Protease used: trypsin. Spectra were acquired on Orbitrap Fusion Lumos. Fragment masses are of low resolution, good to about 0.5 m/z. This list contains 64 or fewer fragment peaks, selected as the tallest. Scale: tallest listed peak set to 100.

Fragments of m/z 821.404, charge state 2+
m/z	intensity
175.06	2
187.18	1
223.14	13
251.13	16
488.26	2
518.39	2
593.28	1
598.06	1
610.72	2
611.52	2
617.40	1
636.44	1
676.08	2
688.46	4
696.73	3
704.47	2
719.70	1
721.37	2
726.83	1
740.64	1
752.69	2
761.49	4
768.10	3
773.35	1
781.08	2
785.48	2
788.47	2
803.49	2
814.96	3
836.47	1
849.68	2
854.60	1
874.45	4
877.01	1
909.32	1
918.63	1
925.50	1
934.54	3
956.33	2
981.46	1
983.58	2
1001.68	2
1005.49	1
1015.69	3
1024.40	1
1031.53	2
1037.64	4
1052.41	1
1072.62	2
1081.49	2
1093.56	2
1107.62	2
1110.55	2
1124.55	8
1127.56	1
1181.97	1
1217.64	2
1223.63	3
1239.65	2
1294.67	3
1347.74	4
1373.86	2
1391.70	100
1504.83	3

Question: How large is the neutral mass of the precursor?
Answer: Multiplying (m/z − 1.00728) by 2 gives a neutral mass of 1640.793 Da.

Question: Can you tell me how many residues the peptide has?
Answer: 14 amino acid residues.

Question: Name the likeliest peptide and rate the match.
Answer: HLPAVSYWAETPDR
Reliability: firm, 99%

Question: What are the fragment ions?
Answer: y1 at 175.06, a2 at 223.14, b2 at 251.13, y4 at 488.26, y6 at 688.46, y7 at 874.45, y8 at 1037.64, y9 at 1124.55, y10 at 1223.63, y11 at 1294.67, y12 at 1391.70, y13 at 1504.83

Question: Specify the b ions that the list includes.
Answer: b2.